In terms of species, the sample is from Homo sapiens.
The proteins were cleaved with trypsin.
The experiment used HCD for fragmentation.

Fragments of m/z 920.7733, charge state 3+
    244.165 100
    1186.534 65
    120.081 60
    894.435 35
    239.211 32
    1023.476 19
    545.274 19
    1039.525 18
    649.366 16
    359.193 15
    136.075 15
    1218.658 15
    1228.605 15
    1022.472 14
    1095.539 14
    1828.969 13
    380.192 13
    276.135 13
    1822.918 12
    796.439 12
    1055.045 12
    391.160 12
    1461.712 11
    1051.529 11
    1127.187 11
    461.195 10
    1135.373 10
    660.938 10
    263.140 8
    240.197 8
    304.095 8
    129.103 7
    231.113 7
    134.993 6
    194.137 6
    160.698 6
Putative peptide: ELHGLVFQDMGFTVYEYSVWDPK
How sure: 90%
Modifications: none
Mass error: +1.4 ppm
Matched intensity: 66%
Protein match: Putative aspartate aminotransferase, cytoplasmic 2 (GOT1L1, Q8NHS2)
Taxon: Homo sapiens
Order not shown by the fragments: E1-H3, G4-V6, Q8-D9, M10-V14, Y17-V19, P22-K23
Peak annotations:
m/z 120.081: immonium F
m/z 129.103: y1-H2O+
m/z 136.075: immonium Y
m/z 244.165: y2+
m/z 263.140: int(VY)
m/z 276.135: int(FQ)
m/z 304.095: int(DMG)
m/z 359.193: y3+
m/z 380.192: b3+
m/z 391.160: int(FQD)
m/z 545.274: y4+
m/z 649.366: b6+
m/z 796.439: b7+
m/z 894.435: y7+
m/z 1023.476: y8+
m/z 1039.525: b9+
m/z 1186.534: y9+